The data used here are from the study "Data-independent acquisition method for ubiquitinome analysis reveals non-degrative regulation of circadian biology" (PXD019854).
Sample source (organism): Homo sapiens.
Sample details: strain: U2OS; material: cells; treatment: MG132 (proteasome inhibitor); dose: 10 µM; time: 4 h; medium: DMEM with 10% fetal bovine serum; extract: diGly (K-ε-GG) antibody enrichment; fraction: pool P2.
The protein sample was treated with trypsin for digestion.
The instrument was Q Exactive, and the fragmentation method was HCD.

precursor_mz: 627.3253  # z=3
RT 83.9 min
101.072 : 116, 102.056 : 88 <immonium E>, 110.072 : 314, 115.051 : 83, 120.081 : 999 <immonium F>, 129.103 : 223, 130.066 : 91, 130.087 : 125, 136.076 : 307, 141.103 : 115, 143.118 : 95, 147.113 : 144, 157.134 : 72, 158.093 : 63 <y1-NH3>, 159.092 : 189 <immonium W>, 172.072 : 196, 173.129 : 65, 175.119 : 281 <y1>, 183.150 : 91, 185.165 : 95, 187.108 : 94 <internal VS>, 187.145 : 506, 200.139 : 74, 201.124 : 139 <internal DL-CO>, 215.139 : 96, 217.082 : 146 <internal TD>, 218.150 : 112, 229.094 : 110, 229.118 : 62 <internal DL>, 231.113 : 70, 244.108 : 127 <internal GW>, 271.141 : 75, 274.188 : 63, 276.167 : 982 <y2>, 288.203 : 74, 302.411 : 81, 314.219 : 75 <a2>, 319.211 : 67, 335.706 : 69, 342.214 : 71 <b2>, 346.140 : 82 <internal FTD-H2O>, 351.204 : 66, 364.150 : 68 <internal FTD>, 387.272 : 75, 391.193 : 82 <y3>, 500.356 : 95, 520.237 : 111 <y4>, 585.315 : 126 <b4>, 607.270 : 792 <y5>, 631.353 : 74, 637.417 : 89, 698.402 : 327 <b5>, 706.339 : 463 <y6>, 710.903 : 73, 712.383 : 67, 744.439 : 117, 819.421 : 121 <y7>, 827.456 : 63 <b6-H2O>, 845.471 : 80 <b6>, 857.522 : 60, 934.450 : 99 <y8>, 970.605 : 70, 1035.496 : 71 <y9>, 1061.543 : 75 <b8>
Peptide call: K[GG]VGWIFTDLVSEDTR
Confidence in the match: 99%
Calculated monoisotopic mass: 1878.9476 Da | Error: +3.5 ppm | Explained intensity: 58% | Bonds covered: 12 of 14 | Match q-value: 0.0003 | Protein match: Nuclear protein localization protein 4 homolog (NPLOC4, Q8TAT6) | Position in protein: 307-321 | Species: Homo sapiens | Residues whose order the peaks leave open: K1-V2, G3-W4